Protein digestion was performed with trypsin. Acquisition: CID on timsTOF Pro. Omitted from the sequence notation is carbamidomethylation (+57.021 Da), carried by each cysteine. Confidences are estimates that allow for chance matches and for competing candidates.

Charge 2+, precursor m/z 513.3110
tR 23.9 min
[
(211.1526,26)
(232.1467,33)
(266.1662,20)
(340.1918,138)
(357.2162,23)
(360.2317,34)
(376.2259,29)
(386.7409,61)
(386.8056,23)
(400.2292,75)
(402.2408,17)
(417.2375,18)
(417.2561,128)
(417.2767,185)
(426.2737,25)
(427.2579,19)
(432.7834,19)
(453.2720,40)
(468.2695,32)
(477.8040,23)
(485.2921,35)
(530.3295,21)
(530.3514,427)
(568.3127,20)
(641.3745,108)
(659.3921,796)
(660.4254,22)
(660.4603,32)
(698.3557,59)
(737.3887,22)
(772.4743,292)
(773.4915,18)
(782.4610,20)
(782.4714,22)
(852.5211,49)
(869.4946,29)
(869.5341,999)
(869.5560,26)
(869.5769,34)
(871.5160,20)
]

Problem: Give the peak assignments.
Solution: 232.1467 (y2), 340.1918 (int PIE), 360.2317 (y3), 386.7409 (y7^2), 400.2292 (y4-NH3), 417.2561 (y4), 453.2720 (int PIEI), 530.3514 (y5), 641.3745 (y6-H2O), 659.3921 (y6), 772.4743 (y7), 869.5341 (y8)

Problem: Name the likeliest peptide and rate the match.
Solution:
1. GVPIEIGKGR: near certain, 99%

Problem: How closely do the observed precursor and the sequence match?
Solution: The m/z calculates to 513.3087, so the error is +4.4 ppm.